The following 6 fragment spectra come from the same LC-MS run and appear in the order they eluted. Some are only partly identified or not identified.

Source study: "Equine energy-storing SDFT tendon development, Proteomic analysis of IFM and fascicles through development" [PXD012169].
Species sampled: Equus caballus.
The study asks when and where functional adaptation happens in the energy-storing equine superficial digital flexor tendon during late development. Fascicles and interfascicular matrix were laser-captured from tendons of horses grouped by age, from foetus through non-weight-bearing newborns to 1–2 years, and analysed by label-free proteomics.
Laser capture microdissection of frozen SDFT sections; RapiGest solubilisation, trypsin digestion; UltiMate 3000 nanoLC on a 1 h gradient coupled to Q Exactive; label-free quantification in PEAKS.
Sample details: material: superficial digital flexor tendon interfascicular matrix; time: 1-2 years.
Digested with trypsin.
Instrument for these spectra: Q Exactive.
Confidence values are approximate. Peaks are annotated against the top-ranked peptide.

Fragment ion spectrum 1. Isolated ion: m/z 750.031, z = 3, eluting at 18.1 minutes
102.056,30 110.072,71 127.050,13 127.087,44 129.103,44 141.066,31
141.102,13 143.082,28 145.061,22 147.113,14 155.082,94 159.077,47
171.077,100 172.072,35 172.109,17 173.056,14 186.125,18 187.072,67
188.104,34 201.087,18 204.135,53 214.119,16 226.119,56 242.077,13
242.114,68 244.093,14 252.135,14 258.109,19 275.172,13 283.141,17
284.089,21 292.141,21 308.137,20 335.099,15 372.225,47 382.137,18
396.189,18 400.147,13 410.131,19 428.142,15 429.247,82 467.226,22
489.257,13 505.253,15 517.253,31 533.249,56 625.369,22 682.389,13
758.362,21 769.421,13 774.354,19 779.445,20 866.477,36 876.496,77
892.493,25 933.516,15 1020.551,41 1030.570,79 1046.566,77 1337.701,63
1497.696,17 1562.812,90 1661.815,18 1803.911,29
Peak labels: 147.11 y1 +K; 204.14 y2 +G; 275.17 y3 +A; 372.23 y4 +P; 429.25 y5 +G; 625.37 y7 +PV; 682.39 y8 +G; 779.45 y9 +P; 876.50 y10 +P; 933.52 y11 +G; 1046.57 y12 +P[+15.9949]; 1337.70 y15 +PGH; 1562.81 y18 +PGA; 1803.91 y21 +P[+15.9949]GA; 187.07 b2 +GE; 129.10 y1-18; 186.13 y2-18; 284.09 b3-17; 428.14 b5-17; 159.08 a2; 226.12 internal-GAP; 242.11 internal-P[+15.9949]GA; 252.14 internal-GPP; 258.11 internal-GSP[+15.9949]; 283.14 internal-GAPG; 292.14 internal-PGH; 308.14 internal-GHP[+15.9949]; 396.19 internal-P[+15.9949]GAPG; 467.23 internal-P[+15.9949]GAPGA; 517.25 internal-PGAPGH; 102.06 E immonium; 110.07 H immonium
Assignment: GENGSP[+15.9949]GAPGAPGHP[+15.9949]GPPGPVGPAGK (30%); GENGSP[+15.9949]GAPGAP[+15.9949]GHPGPPGPVGPAGK (30%); GENGSPGAP[+15.9949]GAPGHP[+15.9949]GPPGPVGPAGK (5%); GENGSPGAP[+15.9949]GAP[+15.9949]GHPGPPGPVGPAGK (5%)

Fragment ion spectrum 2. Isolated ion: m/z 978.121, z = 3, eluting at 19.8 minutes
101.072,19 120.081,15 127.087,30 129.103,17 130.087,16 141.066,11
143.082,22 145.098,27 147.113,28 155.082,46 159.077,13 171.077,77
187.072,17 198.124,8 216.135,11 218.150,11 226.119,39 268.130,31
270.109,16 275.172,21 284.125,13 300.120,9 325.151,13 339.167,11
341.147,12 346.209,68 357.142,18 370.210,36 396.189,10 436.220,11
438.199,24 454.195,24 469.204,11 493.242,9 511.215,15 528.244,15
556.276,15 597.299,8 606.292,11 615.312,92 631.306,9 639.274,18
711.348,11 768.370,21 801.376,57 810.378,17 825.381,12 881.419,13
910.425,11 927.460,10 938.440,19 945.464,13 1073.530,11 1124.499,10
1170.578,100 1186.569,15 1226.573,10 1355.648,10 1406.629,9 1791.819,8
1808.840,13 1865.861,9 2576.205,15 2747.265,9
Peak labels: -
Assignment: unknown

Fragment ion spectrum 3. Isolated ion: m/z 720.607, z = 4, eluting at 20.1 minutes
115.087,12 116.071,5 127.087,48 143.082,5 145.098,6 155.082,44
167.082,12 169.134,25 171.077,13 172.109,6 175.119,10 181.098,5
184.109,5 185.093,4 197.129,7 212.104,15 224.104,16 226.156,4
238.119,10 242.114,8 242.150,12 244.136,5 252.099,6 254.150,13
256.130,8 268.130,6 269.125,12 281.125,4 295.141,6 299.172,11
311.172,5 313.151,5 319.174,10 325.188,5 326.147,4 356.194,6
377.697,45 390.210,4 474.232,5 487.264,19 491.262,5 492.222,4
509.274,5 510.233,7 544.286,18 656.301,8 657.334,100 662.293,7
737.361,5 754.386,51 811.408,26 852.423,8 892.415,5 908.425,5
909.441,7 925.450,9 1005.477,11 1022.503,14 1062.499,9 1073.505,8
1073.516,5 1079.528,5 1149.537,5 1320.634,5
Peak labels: 175.12 y1 +R; 319.17 y3 +GS; 390.21 y4 +A; 487.26 y5 +P; 244.14 y5(2+); 544.29 y6 +G; 657.33 y7 +P[+15.9949]; 754.39 y8 +P; 377.70 y8(2+); 811.41 y9 +G; 925.45 y10 +N; 1022.50 y11 +P; 1079.53 y12 +G; 1320.63 y15 +GPS; 171.08 b2 +GP[+15.9949]; 299.17 b3 +K; 356.19 b4 +G; 656.30 b7 +ENG; 852.42 b9 +PV; 909.44 b10 +G; 737.36 y8-17; 908.43 y10-17; 1005.48 y11-17; 1062.50 y12-17; 1149.54 y13-17; 892.42 b10-17; 143.08 a2; 127.09 internal-GP-28; 155.08 internal-GP; 167.08 internal-PS-18; 169.13 internal-PV-28; 184.11 internal-PN-28; 185.09 internal-PS; 197.13 internal-PV; 212.10 internal-PN; 224.10 internal-GPS-18; 238.12 internal-GPT-18; 242.11 internal-GPS; 242.15 internal-P[+15.9949]K; 254.15 internal-GPV; 256.13 internal-GPT; 268.13 internal-GPP[+15.9949]; 269.13 internal-NGP; 311.17 internal-GPVG; 313.15 internal-GPTG; 325.19 internal-PVGA; 326.15 internal-GPNG; 509.27 internal-PVGPTG; 510.23 internal-PSGPNG
Assignment: GP[+15.9949]KGENGPVGPTGPVGAAGPSGPNGPP[+15.9949]GPAGSR (35%)

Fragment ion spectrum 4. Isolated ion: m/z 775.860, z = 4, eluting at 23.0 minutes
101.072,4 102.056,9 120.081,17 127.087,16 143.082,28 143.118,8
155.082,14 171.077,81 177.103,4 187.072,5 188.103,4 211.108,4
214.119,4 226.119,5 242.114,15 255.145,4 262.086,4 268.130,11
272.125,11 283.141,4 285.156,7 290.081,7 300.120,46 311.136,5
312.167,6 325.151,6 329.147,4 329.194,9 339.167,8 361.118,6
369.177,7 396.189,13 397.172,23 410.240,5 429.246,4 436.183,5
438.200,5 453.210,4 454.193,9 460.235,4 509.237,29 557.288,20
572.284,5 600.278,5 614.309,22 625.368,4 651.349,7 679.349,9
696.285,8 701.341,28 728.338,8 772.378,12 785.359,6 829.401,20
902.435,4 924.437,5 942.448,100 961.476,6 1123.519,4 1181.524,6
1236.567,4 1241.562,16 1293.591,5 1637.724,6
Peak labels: 329.19 y3 +GPR; 460.24 y4 +M; 557.29 y5 +P; 614.31 y6 +G; 701.34 y7 +S; 772.38 y8 +A; 829.40 y9 +G; 942.45 y10 +P[+15.9949]; 1241.56 y13 +P[+15.9949]GE; 1637.72 y17; 255.15 y2-17; 312.17 y3-17; 924.44 y10-18; 143.12 a2; 242.11 internal-P[+15.9949]GA; 268.13 internal-P[+15.9949]GP; 283.14 internal-GPQ; 300.12 internal-P[+15.9949]GE; 325.15 internal-GPP[+15.9949]G; 329.15 internal-P[+15.9949]GAS; 339.17 internal-PP[+15.9949]GA; 396.19 internal-P[+15.9949]GPQ; 397.17 internal-PP[+15.9949]GE; 438.20 internal-P[+15.9949]GPP[+15.9949]G; 453.21 internal-P[+15.9949]GPQG; 509.24 internal-P[+15.9949]GPP[+15.9949]GA; 600.28 internal-P[+15.9949]GPQGF; 101.07 Q immonium; 102.06 E immonium; 120.08 F immonium
Assignment: GLP[+15.9949]GPP[+15.9949]GAP[+15.9949]GPQGFQGPP[+15.9949]GEP[+15.9949]GEP[+15.9949]GASGPMGPR (30%)

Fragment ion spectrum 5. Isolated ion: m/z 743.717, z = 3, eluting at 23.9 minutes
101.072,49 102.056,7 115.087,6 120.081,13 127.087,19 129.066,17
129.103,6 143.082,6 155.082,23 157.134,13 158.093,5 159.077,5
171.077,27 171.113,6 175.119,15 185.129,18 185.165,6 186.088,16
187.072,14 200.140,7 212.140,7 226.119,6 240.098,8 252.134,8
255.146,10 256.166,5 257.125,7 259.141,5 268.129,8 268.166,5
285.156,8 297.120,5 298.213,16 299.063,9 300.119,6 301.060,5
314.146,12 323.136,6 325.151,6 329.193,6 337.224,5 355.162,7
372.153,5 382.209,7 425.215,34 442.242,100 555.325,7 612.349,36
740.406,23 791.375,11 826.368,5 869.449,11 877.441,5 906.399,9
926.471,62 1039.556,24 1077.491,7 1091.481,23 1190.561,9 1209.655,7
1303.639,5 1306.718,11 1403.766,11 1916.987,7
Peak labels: 175.12 y1 +R; 329.19 y3 +GP; 442.24 y4 +P[+15.9949]; 555.33 y5 +I; 612.35 y6 +G; 740.41 y7 +Q; 869.45 y8 +E; 926.47 y9 +G; 1039.56 y10 +I; 1209.66 y12 +GL; 1306.72 y13 +P; 1403.77 y14 +P; 129.07 b2 +GA; 257.13 b3 +Q; 314.15 b4 +G; 826.37 b10; 1077.49 b13 +PPG; 158.09 y1-17; 255.15 y2-17; 425.22 y4-17; 240.10 b3-17; 297.12 b4-17; 906.40 b11-17; 101.07 a2; 127.09 internal-GP-28; 143.08 internal-P[+15.9949]G-28; 155.08 internal-GP; 159.08 internal-TG; 171.08 internal-P[+15.9949]G; 171.11 internal-GL; 186.09 internal-QG; 187.07 internal-GE; 252.13 internal-GPP; 268.13 internal-GPP[+15.9949]; 268.17 internal-PGL; 325.15 internal-GPP[+15.9949]G; 355.16 internal-PP[+15.9949]GS; 372.15 internal-GEQG; 102.06 E immonium
Assignment: GAQGPP[+15.9949]GSTGPPGLIGEQGIP[+15.9949]GPR (70%)

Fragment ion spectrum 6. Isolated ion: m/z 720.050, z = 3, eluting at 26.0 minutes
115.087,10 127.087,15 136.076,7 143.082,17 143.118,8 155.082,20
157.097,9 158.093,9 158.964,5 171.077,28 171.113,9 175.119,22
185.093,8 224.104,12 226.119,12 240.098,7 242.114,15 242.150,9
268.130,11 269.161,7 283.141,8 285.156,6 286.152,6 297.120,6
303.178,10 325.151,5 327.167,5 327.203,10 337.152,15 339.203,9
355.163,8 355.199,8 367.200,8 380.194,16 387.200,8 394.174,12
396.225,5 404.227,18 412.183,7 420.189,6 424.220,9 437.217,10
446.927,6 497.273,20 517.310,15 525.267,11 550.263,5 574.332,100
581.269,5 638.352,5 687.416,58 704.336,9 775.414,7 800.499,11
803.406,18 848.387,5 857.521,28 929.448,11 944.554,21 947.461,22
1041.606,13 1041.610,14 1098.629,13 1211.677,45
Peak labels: 175.12 y1 +R; 303.18 y3 +GA; 404.23 y4 +T; 517.31 y5 +I; 574.33 y6 +G; 687.42 y7 +I; 800.50 y8 +L; 857.52 y9 +G; 944.55 y10 +S; 1041.61 y11 +P; 1098.63 y12 +G; 1211.68 y13 +P[+15.9949]; 242.11 b3 +GSP; 581.27 b7; 848.39 b10 +PP[+15.9949]G; 947.46 b11 +V; 158.09 y1-17; 286.15 y3-17; 387.20 y4-17; 224.10 b3-18; 929.45 b11-18; 127.09 internal-PG-28; 143.08 internal-P[+15.9949]G-28; 143.12 internal-GL-28; 155.08 internal-PG; 157.10 internal-GV; 171.08 internal-P[+15.9949]G; 171.11 internal-GL; 185.09 internal-SP; 226.12 internal-PQ; 268.13 internal-GPP[+15.9949]; 283.14 internal-GPQ; 325.15 internal-GPP[+15.9949]G; 327.17 internal-GVP[+15.9949]G; 355.16 internal-P[+15.9949]GPS; 355.20 internal-PSGL; 367.20 internal-PP[+15.9949]GV; 380.19 internal-PGPQ; 412.18 internal-P[+15.9949]GPSG; 437.22 internal-PGPQG; 525.27 internal-P[+15.9949]GPSGL; 550.26 internal-PQGPP[+15.9949]G
Assignment: GSPGPQGPP[+15.9949]GVP[+15.9949]GPSGLIGITGAR (35%); GSP[+15.9949]GPQGPPGVP[+15.9949]GPSGLIGITGAR (30%)